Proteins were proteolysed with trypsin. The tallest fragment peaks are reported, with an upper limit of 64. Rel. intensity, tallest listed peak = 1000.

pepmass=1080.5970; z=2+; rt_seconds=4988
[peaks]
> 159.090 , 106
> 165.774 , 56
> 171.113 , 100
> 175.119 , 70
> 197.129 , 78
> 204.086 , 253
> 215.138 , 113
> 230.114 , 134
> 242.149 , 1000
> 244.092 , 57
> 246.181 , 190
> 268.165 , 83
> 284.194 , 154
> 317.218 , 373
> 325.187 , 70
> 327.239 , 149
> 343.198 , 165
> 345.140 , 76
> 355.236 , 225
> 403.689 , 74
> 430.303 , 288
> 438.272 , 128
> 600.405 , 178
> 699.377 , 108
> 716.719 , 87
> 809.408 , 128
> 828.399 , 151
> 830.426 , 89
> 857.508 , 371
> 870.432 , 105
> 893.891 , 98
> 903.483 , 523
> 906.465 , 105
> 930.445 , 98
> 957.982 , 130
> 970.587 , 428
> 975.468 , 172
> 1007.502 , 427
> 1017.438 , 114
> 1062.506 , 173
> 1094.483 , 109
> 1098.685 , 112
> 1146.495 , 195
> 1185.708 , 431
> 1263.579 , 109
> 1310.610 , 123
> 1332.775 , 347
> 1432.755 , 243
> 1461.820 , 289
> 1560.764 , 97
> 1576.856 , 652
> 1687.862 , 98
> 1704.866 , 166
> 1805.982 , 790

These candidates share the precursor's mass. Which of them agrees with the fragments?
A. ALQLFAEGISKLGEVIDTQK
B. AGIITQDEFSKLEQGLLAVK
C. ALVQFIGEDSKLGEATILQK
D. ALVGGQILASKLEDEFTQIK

Which one? B, AGIITQDEFSKLEQGLLAVK. Totals of matched b and y ions: 1 for A, 22 for B, 2 for C and 1 for D.

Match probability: 99%
Interpreted peaks:
y(2) 246.181
y(3) 317.218
y(4) 430.303
y(6) 600.405
y(8) 857.508
y(9) 970.587
y(10) 1098.685
y(11) 1185.708
y(12) 1332.775
y(13) 1461.820
y(14) 1576.856
y(16) 1805.982
y(16)(2+) 903.483
b(3) 242.149
b(4) 355.236
b(7) 699.377
b(8) 828.399
b(9) 975.468
b(10) 1062.506
b(13) 1432.755
b(14) 1560.764
b(15)(2+) 809.408
y(15)-NH3 1687.862
b(5)-H2O 438.272
a(4) 327.239
GI internal 171.113
IT-H2O internal 197.129
IT internal 215.138
TQ internal 230.114
QD internal 244.092
GII internal 284.194
ITQ-H2O internal 325.187
ITQ internal 343.198
TQD internal 345.140